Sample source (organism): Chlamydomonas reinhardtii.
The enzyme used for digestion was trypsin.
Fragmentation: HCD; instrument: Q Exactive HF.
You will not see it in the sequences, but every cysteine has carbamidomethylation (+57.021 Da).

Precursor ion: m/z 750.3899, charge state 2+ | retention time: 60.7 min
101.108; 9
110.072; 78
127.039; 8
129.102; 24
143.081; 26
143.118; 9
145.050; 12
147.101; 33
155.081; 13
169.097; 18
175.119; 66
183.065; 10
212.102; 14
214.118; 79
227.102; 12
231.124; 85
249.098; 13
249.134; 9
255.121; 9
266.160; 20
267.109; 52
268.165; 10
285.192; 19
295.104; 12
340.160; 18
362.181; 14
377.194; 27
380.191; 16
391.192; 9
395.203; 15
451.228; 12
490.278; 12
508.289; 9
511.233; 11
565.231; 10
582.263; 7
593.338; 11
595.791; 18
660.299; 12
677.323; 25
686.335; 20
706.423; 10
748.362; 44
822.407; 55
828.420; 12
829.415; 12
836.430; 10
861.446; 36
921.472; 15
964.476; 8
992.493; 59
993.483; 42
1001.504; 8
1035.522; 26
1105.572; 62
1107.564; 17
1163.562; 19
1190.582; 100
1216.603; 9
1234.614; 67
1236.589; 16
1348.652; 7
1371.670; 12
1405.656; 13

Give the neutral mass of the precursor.
M = (m/z − 1.00728) × 2 = 1498.765 Da.

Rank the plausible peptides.
KHEIMIAPEFER, probability 99%

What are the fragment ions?
a1 (101.108) | imm. H (110.072) | y1 (175.119) | b2-NH3 (249.134) | b2 (266.160) | int HEI-H2O (362.181) | b3-H2O (377.194) | int HEI (380.191) | b3 (395.203) | y3 (451.228) | b4-H2O (490.278) | b4 (508.289) | int HEIM (511.233) | y5-NH3 (660.299) | y5 (677.323) | y11 2+ (686.335) | y6 (748.362) | y7 (861.446) | y8 (992.493) | y9 (1105.572) | y10-H2O (1216.603) | y10 (1234.614) | y11 (1371.670)

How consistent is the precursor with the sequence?
The theoretical m/z is 750.3874, which gives an error of +3.3 ppm.

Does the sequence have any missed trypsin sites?
Total missed: 1 (after K1).

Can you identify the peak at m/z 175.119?
m/z 175.119 = y1; the last residue (R), charge 1+.

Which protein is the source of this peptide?
Dynein light chain roadblock (LC7, Q9SWQ6), residues 78 to 89.